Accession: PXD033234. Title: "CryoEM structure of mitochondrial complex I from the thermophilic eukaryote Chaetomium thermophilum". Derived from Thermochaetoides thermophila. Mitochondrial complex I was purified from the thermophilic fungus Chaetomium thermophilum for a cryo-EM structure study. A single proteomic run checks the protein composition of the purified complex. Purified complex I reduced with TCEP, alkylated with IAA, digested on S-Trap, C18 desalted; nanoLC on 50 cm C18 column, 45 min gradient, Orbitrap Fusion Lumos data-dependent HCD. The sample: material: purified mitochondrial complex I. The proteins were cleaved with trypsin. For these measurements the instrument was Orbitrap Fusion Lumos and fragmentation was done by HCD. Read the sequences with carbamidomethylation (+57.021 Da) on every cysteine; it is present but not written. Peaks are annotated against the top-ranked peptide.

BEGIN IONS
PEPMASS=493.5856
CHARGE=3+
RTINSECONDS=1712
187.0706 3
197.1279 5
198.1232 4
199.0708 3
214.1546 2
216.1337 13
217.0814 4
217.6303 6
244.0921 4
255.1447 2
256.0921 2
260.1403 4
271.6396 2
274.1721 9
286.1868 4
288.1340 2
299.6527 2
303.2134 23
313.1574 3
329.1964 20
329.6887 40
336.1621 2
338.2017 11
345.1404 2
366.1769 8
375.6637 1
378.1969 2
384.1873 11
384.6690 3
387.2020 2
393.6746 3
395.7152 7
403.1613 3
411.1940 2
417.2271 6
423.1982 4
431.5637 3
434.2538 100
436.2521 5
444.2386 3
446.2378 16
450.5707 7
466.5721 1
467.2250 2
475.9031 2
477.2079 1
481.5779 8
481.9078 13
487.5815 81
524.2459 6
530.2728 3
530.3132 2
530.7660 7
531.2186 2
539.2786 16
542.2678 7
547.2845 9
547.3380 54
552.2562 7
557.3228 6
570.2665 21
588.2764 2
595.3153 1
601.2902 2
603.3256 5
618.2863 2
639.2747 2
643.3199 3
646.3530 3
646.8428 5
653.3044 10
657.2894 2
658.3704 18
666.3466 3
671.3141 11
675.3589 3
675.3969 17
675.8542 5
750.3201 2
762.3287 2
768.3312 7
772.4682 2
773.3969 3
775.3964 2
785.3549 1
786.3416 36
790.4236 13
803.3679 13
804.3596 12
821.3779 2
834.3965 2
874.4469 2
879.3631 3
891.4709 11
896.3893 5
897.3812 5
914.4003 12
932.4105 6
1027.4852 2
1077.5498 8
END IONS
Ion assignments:
mz,ion
303.21,y2
434.25,y3
217.63,y3²⁺
547.34,y4
274.17,y4²⁺
675.40,y5
338.20,y5²⁺
790.42,y6
395.72,y6²⁺
891.47,y7
446.24,y7²⁺
1077.55,y8
539.28,y8²⁺
603.33,y9²⁺
646.84,y10²⁺
431.56,y10³⁺
675.36,y11²⁺
450.57,y11³⁺
187.07,b2
588.28,b5
932.41,b8
286.19,y2-NH3
417.23,y3-NH3
530.31,y4-NH3
658.37,y5-NH3
329.69,y5-NH3²⁺
773.40,y6-NH3
387.20,y6-NH3²⁺
874.45,y7-NH3
530.27,y8-H2O²⁺
530.77,y8-NH3²⁺
666.35,y11-H2O²⁺
256.09,b3-H2O
384.19,b4-H2O
570.27,b5-H2O
671.31,b6-H2O
336.16,b6-H2O²⁺
786.34,b7-H2O
393.67,b7-H2O²⁺
914.40,b8-H2O
1027.49,b9-H2O
487.58,prec-H2O³⁺
198.12,internal-SK-H2O
199.07,internal-TD-H2O
216.13,internal-SK
217.08,internal-TD
244.09,internal-DQ
260.14,internal-MK
288.13,internal-WT
345.14,internal-TDQ
403.16,internal-WTD
531.22,internal-WTDQ
Peptide: EGSKWTDQIMKR (confidence 0.99)
Modified residues: none
Precursor mass error: +0.2 ppm
Matched intensity: 75%
Bond coverage: 10 of 11
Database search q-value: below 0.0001
Taxon: Chaetomium thermophilum
Measured neutral mass: 1477.735 Da
Stretches of unproven order: K11-R12